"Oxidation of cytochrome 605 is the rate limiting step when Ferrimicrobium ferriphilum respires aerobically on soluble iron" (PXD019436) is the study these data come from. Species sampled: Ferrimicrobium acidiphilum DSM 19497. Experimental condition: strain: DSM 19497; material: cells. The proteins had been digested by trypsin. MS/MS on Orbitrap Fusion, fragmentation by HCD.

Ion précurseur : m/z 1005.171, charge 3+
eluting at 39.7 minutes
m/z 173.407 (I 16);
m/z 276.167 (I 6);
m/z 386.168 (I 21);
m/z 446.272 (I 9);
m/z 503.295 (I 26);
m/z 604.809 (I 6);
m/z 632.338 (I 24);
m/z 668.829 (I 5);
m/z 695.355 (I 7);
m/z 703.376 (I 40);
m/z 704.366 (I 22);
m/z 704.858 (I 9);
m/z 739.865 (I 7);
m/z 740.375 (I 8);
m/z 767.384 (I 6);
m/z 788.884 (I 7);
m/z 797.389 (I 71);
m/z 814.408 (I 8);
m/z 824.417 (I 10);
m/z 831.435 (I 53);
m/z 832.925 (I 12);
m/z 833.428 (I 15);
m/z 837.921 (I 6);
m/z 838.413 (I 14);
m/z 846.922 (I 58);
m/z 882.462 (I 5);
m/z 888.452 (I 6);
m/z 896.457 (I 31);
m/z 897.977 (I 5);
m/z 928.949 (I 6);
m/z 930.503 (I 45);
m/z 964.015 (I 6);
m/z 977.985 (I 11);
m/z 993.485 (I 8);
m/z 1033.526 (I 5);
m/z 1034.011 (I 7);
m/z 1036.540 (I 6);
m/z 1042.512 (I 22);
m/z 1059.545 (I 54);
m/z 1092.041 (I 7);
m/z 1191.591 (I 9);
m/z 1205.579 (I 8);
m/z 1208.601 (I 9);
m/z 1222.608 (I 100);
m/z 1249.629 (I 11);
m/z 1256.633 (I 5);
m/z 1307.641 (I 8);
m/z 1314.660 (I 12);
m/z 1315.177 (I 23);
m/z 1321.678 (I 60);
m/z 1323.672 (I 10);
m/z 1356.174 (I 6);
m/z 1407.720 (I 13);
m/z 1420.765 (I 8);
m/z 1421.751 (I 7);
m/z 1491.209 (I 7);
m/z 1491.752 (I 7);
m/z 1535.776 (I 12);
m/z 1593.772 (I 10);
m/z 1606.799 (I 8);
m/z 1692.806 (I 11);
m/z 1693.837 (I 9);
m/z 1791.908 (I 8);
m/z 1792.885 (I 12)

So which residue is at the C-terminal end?
Residue: arginine (R).

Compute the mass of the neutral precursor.
Using (m/z − 1.00728) × 3, the mass is 3012.491 Da.

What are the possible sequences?
1. VGNDPGARPQSGLSAADVVYEVQAEGGITR, 0.99

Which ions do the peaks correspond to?
y2: 276.167
b4: 386.168
y4: 446.272
y5: 503.295
y6: 632.338
b14++: 668.829
b15-H2O++: 695.355
y7: 703.376
b16++: 739.865
b8: 767.384
b17-NH3++: 788.884
b17++: 797.389
y8-NH3: 814.408
y8: 831.435
b18-H2O++: 837.921
b18-NH3++: 838.413
b18++: 846.922
b19++: 896.457
y9: 930.503
b20++: 977.985
b21-NH3++: 1034.011
b21++: 1042.512
y10: 1059.545
b22++: 1092.041
b24++: 1191.591
y11-NH3: 1205.579
y11: 1222.608
b13: 1249.629
y26++: 1314.660
y12: 1321.678
b15: 1407.720
y13: 1420.765
y14: 1535.776
b17: 1593.772
y15: 1606.799
b19: 1791.908

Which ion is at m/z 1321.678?
At m/z 1321.678 the ion is y12, which denotes the last 12 residues (VYEVQAEGGITR), charge 1+.

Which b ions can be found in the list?
b4, b8, b13, b14, b15, b16, b17, b18, b19, b20, b21, b22 and b24.

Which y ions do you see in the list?
y2, y4, y5, y6, y7, y8, y9, y10, y11, y12, y13, y14, y15 and y26.

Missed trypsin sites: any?
None present.